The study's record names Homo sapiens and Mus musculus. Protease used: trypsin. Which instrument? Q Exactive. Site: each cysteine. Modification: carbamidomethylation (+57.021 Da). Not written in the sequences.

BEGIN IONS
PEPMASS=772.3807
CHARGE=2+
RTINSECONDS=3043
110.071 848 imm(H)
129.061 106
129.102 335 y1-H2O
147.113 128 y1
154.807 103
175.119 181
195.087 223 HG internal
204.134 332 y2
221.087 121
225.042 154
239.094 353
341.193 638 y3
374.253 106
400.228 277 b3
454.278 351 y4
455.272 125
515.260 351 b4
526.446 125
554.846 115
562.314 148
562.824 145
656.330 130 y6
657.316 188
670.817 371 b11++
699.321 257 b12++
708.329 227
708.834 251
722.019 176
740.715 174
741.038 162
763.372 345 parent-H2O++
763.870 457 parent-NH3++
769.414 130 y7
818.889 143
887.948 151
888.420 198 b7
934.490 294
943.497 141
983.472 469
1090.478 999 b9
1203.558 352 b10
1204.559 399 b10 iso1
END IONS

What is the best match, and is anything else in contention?
RKDDMELSDLHGK
Match confidence: confident
Other candidates: nothing close

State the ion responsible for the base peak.
The peak at m/z 1090.478 is assigned to b9, which represents the first 9 residues (RKDDMELSD), charge 1+.

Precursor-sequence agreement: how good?
The theoretical value, m/z 772.3803, yields a relative error of +0.5 ppm.